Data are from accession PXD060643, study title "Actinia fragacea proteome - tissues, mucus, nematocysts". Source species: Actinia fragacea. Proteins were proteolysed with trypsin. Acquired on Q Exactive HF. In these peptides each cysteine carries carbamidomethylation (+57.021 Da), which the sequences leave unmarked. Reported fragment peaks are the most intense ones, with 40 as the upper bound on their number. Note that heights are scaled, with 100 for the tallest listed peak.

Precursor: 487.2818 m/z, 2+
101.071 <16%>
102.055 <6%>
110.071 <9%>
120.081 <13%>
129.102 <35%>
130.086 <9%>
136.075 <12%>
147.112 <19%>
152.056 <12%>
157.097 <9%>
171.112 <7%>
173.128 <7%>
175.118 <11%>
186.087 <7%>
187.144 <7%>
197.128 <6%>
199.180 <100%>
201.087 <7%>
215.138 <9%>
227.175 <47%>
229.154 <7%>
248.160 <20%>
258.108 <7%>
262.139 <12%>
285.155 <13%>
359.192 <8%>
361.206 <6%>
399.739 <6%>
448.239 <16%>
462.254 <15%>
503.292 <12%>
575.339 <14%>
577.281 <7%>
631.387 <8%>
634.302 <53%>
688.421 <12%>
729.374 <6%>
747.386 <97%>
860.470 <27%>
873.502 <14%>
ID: ILLGEAETK
Estimated probability: 0.99
Modifications: none | Formula: C43H76N10O15 | Monoisotopic mass: 972.5492 Da | Explained intensity: 66% | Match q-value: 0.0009 | From protein: Reticulocalbin-3 (LOC116294186, A0A6P8HML1)
Ion assignments:
199.18  a2
747.39  y7
634.30  y6
227.18  b2
129.10  y1-H2O
860.47  y8
248.16  y2
147.11  y1
448.24  y4
130.09  y1-NH3
359.19  y3-H2O
201.09  int. EA
577.28  y5
258.11  int. GEA
171.11  int. LG
729.37  y7-H2O
102.06  imm(E)